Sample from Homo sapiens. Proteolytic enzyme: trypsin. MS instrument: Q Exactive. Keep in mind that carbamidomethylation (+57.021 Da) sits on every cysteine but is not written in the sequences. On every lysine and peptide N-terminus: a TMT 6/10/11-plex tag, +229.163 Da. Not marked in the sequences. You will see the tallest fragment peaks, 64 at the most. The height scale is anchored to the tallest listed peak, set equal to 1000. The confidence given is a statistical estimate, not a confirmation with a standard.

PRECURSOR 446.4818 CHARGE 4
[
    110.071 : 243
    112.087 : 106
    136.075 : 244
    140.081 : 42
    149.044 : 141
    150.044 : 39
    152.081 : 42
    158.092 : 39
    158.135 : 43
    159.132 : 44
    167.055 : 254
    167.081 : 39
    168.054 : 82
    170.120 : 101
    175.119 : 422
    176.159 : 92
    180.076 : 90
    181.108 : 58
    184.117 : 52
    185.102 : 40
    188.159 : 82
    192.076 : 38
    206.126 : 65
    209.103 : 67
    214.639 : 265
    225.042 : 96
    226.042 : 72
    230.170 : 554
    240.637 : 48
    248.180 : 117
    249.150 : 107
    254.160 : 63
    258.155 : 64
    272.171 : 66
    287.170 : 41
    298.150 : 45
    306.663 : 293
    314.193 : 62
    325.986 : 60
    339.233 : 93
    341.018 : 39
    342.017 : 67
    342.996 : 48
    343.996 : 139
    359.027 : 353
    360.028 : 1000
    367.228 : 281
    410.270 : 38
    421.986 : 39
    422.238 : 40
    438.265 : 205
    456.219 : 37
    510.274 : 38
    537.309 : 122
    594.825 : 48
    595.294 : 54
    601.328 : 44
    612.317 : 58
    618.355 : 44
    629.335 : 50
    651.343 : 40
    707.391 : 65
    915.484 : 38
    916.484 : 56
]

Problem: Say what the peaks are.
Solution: immonium H (110.071); immonium R-NH3 (112.087); immonium Y (136.075); y1-NH3 (158.092); y1 (175.119); b1++ (184.117); y3-NH3++ (206.126); y3++ (214.639); tag ion (230.170); y4-H3PO4++ (249.150); y5-H3PO4++ (306.663); y2-NH3 (314.193); a1 (339.233); b1 (367.228); a2 (410.270); p-H3PO4++++ (421.986); p-H3PO4++++ isotope (422.238); b2 (438.265); b5++ (537.309); b6++ (594.825); b3 (601.328); y5-H3PO4 (612.317); b7-H3PO4++ (629.335); int. AYKD (707.391)

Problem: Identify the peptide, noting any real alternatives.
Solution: HAYKDDS(ph)PRR [0.99]

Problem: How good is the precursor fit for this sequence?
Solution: Since the calculated m/z is 446.4818, the error works out to +0.1 ppm.

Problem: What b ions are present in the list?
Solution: b1, b2, b3, b5 and b6.

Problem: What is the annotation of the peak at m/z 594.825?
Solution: m/z 594.825 is b6++: the first 6 residues (HAYKDD), charge 2+.

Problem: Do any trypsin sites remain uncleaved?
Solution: missed=2; after K4 and R9.